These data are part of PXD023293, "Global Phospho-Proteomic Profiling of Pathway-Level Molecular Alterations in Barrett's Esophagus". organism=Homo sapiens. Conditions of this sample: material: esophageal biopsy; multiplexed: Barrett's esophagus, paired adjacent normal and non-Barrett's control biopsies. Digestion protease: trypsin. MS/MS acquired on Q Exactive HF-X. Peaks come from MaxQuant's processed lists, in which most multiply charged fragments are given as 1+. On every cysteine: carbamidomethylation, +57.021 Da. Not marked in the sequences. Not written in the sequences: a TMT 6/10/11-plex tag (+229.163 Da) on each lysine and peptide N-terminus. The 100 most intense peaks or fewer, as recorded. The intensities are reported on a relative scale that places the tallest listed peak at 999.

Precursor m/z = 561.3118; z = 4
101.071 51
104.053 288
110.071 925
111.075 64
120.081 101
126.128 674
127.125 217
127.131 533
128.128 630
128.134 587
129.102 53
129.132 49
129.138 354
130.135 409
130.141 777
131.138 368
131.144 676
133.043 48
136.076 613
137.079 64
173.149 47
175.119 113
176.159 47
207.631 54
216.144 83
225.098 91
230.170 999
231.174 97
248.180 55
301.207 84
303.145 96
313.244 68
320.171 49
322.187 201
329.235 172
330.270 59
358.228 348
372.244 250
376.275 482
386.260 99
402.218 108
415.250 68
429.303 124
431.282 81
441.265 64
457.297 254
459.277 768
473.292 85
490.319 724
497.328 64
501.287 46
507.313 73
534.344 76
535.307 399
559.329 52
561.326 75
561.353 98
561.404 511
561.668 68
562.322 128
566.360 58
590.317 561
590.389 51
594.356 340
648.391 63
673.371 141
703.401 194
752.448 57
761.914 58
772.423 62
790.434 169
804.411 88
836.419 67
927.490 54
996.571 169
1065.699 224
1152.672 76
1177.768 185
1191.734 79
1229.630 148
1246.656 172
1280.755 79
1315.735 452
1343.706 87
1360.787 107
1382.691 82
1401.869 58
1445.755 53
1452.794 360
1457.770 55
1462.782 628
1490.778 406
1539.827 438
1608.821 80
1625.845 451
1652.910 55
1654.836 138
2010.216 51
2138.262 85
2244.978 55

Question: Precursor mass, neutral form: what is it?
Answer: Result 2241.218 Da; calc: (m/z − 1.00728) × 4.

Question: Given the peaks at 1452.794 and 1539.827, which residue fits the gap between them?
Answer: The peaks are 87.033 apart, matching serine (S) with residue mass 87.032.

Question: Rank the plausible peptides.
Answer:
  QTMLSHYRPFYVNK | 0.99

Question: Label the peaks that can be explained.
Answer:
y1 376.275
y2 490.319
y4 752.448
y6 996.571
y7 1152.672
y8 1315.735
y9 1452.794
y10 1539.827
y11 1652.910
b1 358.228
b2 459.277
b3 590.317
b4 703.401
b5 790.434
b6 927.490
b8 1246.656
b9 1343.706
b10 1490.778
y2-NH3 473.292
b2-H2O 441.265
b5-H2O 772.423
b8-NH3 1229.630
a2 431.282
a10 1462.782
internal-SH 225.098
internal-YR 320.171
immonium Q 101.071
immonium M 104.053
immonium H 110.071
immonium F 120.081
immonium Y 136.076
tag ion 230.170
reporter 126.128
reporter 127.125
reporter 127.131
reporter 128.128
reporter 128.134
reporter 129.132
reporter 129.138
reporter 130.135
reporter 130.141
reporter 131.138
reporter 131.144
immonium H isotope 111.075
immonium Y isotope 137.079
tag ion isotope 231.174

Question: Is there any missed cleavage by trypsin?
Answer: Zero.

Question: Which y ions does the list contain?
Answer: y1, y2, y4, y6, y7, y8, y9, y10 and y11.

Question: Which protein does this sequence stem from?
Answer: Tripartite motif-containing protein 29 (TRIM29, Q14134), residues 565 to 578.

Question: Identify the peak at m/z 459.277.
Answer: m/z 459.277 is assigned as b2, that is, the first 2 residues (QT), charge 1+.